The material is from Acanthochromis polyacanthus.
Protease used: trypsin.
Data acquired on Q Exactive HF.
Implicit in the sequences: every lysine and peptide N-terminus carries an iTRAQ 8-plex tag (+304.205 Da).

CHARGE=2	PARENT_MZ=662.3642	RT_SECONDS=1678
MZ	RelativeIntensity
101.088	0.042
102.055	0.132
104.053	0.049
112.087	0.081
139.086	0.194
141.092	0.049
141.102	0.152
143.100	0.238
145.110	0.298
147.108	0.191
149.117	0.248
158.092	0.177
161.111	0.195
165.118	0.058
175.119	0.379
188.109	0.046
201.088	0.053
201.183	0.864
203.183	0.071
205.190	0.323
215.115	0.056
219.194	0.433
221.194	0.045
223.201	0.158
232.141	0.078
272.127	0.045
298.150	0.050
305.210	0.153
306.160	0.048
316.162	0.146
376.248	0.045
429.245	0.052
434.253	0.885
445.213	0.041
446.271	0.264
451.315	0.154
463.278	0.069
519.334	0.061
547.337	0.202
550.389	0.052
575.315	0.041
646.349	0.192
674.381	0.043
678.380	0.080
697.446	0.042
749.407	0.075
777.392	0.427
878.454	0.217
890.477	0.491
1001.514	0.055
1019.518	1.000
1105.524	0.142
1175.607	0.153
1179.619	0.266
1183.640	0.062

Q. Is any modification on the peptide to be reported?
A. No reportable modification.

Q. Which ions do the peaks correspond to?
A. y1 +R 175.12; y2 +G 232.14; y4 +LT 446.27; y5 +E 575.32; y6 +A 646.35; y7 +M 777.39; y8 +I 890.48; b1 +E 434.25; b2 +I 547.34; b3 +M 678.38; b4 +A 749.41; b5 +E 878.45; y1-NH3 158.09; y2-NH3 215.12; y3-NH3 316.16; y4-NH3 429.25; a2 519.33; int(IMAE) 445.21; imm(E) 102.06; imm(M) 104.05; imm(R-NH3) 112.09; cleaved tag 305.21

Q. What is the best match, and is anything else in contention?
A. {"EIMAELTGR": "99%"}